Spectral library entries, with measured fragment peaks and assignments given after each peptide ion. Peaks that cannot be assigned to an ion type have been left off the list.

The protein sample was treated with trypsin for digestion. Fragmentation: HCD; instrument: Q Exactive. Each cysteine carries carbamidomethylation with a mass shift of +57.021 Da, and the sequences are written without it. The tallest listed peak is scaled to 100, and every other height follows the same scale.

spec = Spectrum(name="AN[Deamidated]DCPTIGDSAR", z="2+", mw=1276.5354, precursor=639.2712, peakList=[(816.416,100.0,"y8"),(505.233,46.3,"y5"),(488.727,22.5,"y9^2+"),(302.096,17.8,"b3"),(462.126,16.7,"b4"),(175.118,16.5,"y1"),(976.446,15.5,"y9"),(719.366,15.0,"y7"),(618.318,14.5,"y6"),(133.042,13.3,"immonium C(cam)"),(333.186,13.2,"y3"),(408.711,12.4,"y8^2+"),(391.089,9.1,"N[Deamidated]DC internal"),(187.070,8.4,"b2"),(630.263,7.0,"prec-18^2+"),(798.411,6.2,"y8-18"),(159.076,5.2,"a2"),(276.064,5.1,"DC internal"),(231.060,5.0,"N[Deamidated]D internal"),(479.722,4.9,"y9-18^2+")])
Conf.: almost certain, 98%

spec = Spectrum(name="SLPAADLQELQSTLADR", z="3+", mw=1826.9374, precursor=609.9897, peakList=[(662.343,100.0,"y6"),(173.128,83.9,"a2"),(790.401,74.2,"y7"),(355.159,33.3,"PAAD internal"),(575.312,30.7,"y5"),(361.181,30.6,"y3"),(474.264,28.4,"y4"),(596.301,24.9,"PAADLQ internal"),(814.413,24.5,"y15^2+"),(903.484,23.9,"y8"),(175.118,23.3,"y1"),(468.244,23.1,"PAADL internal"),(201.123,22.9,"b2"),(1032.528,18.9,"y9"),(773.377,17.6,"y7-17"),(242.149,12.2,"LQ internal"),(169.096,12.1,"PA internal"),(772.389,11.3,"y7-18"),(386.699,11.0,"y7-18^2+"),(240.133,10.8,"PAA internal"),(371.191,10.8,"LQE internal"),(258.107,10.0,"QE internal"),(1160.585,10.0,"y10"),(440.251,9.1,"b5"),(290.144,9.0,"y2"),(925.459,7.8,"b9"),(141.102,6.4,"PA-28 internal")])
Conf.: highly likely, 90%

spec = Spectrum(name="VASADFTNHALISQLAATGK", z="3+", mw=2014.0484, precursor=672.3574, peakList=[(922.974,100.0,"y18^2+"),(143.117,58.7,"a2"),(171.112,53.0,"b2"),(958.494,42.8,"y19^2+"),(775.430,35.6,"y8"),(843.944,25.0,"y16^2+"),(914.465,23.4,"y18-17^2+"),(888.511,22.9,"y9"),(879.461,21.2,"y17^2+"),(835.424,18.9,"y16-17^2+"),(204.134,16.7,"y2"),(201.122,16.7,"IS internal"),(305.181,16.3,"y3"),(447.255,15.7,"y5"),(1072.637,15.2,"y11"),(786.429,15.0,"y15^2+"),(173.128,14.8,"IS-28 internal"),(157.133,14.7,"AL-28 internal"),(159.076,14.3,"AS internal"),(1001.604,13.7,"y10"),(147.112,13.6,"y1"),(258.144,13.0,"b3"),(185.128,12.5,"AL internal")])
Conf.: almost certain, 99%